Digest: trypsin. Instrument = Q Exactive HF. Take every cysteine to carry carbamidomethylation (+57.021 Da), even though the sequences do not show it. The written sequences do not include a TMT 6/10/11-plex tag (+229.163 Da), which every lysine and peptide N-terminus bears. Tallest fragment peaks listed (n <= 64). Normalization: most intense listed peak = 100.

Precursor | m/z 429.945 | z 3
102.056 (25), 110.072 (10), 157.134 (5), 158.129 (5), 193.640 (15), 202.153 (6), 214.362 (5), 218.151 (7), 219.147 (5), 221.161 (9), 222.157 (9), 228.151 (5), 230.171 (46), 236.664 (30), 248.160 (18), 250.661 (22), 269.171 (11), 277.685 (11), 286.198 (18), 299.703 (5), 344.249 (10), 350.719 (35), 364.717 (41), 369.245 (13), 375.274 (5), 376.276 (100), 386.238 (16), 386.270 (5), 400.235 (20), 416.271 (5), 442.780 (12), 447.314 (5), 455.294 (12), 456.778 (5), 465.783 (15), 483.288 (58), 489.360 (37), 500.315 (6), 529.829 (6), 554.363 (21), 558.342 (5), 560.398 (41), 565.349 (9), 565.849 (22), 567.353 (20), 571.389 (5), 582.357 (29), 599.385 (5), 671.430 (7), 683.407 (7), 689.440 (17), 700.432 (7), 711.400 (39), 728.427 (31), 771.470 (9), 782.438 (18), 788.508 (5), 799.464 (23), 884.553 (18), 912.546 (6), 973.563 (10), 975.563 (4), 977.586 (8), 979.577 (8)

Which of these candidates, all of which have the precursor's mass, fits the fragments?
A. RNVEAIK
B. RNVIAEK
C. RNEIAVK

A

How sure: 99%
What each peak is:
y1: 376.276
b2-17: 483.288
cleaved tag: 230.171
y3: 560.398
b4^2+: 364.717
b4-17: 711.400
y2: 489.360
b4: 728.427
b3-17: 582.357
E immonium: 102.056
b5: 799.464
b2^2+: 250.661
b5^2+: 400.235
b5-17: 782.438
a6: 884.553
y4: 689.440
b1^2+: 193.640
a5: 771.470
a4: 700.432
y4-18: 671.430
b6: 912.546
b2: 500.315
y5: 788.508
b6^2+: 456.778
b1: 386.270
b3: 599.385
a3: 571.389